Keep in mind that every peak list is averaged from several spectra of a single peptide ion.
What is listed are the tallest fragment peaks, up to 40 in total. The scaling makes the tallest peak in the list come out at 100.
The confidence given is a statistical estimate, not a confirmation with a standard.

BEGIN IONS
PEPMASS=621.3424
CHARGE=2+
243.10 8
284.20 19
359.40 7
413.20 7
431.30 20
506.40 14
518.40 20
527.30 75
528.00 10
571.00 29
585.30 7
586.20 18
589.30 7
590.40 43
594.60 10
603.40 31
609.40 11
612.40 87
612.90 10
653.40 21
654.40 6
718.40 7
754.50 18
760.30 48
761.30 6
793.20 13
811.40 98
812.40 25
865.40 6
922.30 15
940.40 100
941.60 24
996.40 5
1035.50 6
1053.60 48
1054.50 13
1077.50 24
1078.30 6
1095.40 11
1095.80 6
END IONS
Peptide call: TSIEGTFFLVK, 0.99
Modified residues: none
Elemental formula: C59H92N12O17
Monoisotopic mass: 1240.6703 Da
Cleavages seen: 10 of 10
Organism: Schizosaccharomyces pombe
Residues the ladder does not order: none
Fragment annotation: 359.40 -> y3; 506.40 -> y4; 653.40 -> y5; 754.50 -> y6; 811.40 -> y7; 940.40 -> y8; 1053.60 -> y9; 527.30 -> y9(2+); 571.00 -> y10(2+); 431.30 -> b4; 589.30 -> b6; 996.40 -> b9; 1095.40 -> b10; 1035.50 -> y9-H2O; 518.40 -> y9-H2O(2+); 284.20 -> b3-H2O; 413.20 -> b4-H2O; 718.40 -> b7-H2O; 865.40 -> b8-H2O; 1077.50 -> b10-H2O; 612.40 -> precursor-H2O(2+); 654.40 -> y5 13C; 812.40 -> y7 13C; 941.60 -> y8 13C; 1054.50 -> y9 13C; 1078.30 -> b10-H2O 13C

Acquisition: The sample was prepared from Schizosaccharomyces pombe. Precursor fragmentation: CID. Fragment masses are of low resolution, good to about 0.5 m/z.